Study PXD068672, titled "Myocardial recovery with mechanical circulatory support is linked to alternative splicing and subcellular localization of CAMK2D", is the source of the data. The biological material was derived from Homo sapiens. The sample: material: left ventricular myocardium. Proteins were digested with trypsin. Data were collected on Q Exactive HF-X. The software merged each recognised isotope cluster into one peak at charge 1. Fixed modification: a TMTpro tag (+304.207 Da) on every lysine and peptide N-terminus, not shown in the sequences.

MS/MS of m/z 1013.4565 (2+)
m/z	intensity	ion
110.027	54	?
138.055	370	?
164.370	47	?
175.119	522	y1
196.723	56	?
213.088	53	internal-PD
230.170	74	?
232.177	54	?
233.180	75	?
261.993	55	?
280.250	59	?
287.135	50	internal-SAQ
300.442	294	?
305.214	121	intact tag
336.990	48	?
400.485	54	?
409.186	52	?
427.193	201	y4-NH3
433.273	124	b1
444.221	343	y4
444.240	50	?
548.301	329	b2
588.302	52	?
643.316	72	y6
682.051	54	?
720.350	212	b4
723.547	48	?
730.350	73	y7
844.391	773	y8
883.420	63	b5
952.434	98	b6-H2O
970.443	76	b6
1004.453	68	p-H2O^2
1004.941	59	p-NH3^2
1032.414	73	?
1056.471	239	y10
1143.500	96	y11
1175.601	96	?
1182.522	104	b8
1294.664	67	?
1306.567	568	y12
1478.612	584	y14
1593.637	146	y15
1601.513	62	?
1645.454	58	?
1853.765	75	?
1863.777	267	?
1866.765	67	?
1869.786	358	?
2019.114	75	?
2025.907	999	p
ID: QDGDYSPDNSAQPGDR
Match confidence: near certain
Alternatives: -
PTMs: only the fixed ones | Chemical formula: C76[13C]7H125N23[15N]2O34 | Calculated monoisotopic mass: 2024.8996 Da | Error: -0.6 ppm | Matched intensity: 69% | Protein match: 2-oxoadipate dehydrogenase complex component E1 (DHTKD1, Q96HY7) | Location: 309-324 | Protein's organism: Homo sapiens | Neutral mass: 2024.898 Da | Order not fixed by the main ion series: G3-D4, P7-D8, A11-Q12, P13-D15